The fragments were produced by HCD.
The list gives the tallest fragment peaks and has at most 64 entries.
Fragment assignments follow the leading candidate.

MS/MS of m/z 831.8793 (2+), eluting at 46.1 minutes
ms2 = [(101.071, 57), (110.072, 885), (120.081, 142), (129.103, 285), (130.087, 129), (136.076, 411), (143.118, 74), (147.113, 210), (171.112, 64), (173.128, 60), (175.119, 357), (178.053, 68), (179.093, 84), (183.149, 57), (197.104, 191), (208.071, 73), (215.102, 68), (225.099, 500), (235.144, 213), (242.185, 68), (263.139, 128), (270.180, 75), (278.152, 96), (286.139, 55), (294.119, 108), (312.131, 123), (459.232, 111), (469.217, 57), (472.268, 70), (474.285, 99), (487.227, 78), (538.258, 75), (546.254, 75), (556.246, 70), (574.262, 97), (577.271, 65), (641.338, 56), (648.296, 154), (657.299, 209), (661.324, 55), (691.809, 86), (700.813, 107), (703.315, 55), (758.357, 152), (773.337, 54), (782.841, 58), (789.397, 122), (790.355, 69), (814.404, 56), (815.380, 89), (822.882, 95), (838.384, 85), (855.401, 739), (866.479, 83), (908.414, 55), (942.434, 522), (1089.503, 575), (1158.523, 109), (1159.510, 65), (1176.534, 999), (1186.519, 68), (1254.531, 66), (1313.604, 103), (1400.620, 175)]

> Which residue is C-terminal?
Arginine, symbol R.

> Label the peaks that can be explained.
y1 175.119, y4 538.258, y6 758.357, y7 855.401, y8 942.434, y9 1089.503, y10 1176.534, y11 1313.604, y11^2 657.299, y12 1400.620, y12^2 700.813, b2 263.139, b4 487.227, b5 574.262, y7-NH3 838.384, y10-H2O 1158.523, y10-NH3 1159.510, y11-H2O^2 648.296, y12-H2O^2 691.809, y13-H2O^2 773.337, b4-H2O 469.217, b5-H2O 556.246, b6-H2O 703.315, b7-H2O 790.355, a2 235.144, precursor-H2O^2 822.882, int(SH-CO) 197.104, int(SH) 225.099, int(SHS-H2O) 294.119, int(SHS) 312.131, imm(H) 110.072, imm(F) 120.081, imm(Y) 136.076

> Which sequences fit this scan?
{"VYSHSFSPGYSFER": "high"}

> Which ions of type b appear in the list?
b2, b4 and b5.